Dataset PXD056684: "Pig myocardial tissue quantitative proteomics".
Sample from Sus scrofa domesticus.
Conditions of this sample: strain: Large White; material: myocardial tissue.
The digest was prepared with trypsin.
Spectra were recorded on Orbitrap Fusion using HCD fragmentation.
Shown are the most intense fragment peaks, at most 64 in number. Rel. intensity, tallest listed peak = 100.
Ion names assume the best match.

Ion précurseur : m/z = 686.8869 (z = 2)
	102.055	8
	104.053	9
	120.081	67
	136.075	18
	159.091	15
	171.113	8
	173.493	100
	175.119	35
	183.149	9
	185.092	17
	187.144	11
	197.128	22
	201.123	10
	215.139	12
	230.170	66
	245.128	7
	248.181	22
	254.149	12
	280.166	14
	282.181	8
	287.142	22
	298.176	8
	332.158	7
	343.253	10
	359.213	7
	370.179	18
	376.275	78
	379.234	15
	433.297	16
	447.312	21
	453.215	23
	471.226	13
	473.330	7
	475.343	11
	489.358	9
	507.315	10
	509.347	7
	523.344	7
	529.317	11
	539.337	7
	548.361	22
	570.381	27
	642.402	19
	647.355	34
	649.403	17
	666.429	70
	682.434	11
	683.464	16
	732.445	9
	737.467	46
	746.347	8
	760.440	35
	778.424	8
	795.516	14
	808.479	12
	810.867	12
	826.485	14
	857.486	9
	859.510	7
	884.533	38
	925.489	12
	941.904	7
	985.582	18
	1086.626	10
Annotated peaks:
ion	m/z
y1	175.119
y6	666.429
y7	737.467
y8	884.533
y9	985.582
y10	1086.626
b2	287.142
y6-NH3	649.403
b3-H2O	370.179
b4-H2O	471.226
internal PAL	282.181
internal PPAL	379.234
immonium M	104.053
immonium F	120.081
Hits:
1. (ac)-MLTTFAPPALLR - 0.99
PTMs: acetylation on the N-terminus; Formula: C64H105N15O16S; Precursor error: +0.6 ppm; Backbone bonds with an ion: 6 of 11; Precursor neutral mass: 1371.759 Da; Stretches of unproven order: M1-L2, P7-L11
Further peaks fit a co-eluting peptide: (tmt)-SSVSGIVATVFGATGFLGR (3+), giving b5 647.355, b6 760.440, y8 778.424, b7 859.510, y9 925.489